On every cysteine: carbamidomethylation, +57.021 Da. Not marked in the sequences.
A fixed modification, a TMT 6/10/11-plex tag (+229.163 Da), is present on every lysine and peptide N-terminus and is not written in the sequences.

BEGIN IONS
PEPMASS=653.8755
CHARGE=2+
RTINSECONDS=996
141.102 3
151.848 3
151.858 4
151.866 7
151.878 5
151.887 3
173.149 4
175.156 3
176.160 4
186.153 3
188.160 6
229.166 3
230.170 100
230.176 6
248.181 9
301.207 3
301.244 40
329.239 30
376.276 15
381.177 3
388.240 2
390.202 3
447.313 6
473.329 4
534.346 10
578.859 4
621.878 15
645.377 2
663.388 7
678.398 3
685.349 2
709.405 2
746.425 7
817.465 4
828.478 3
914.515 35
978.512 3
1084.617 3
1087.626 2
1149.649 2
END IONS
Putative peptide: VPAM[Oxidation]ESAK, probability 99%
Mods: oxidation on M4 | Bonds covered: 5 of 7 | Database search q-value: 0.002 | Source protein: Cytospin-A (Specc1l, Q2KN99) | Position in protein: 933-940 | Protein's organism: Rattus norvegicus | Residues whose order the peaks leave open: P2-M4
What each peak is: 230.17 cleaved tag, 301.24 a1, 914.52 y7-CH4SO, 329.24 b1, 376.28 y1, 621.88 precursor-CH4SO^2+, 534.35 y3, 746.43 y5-CH4SO, 663.39 y4, 447.31 y2, 817.47 y6-CH4SO, 978.51 y7, 709.41 b5-CH4SO, 645.38 y4-H2O

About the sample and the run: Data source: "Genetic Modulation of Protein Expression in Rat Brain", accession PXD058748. This one is from Rattus norvegicus. The sample: material: whole brain. Proteolysis was carried out with trypsin. How were the spectra acquired? On Orbitrap Fusion, using HCD.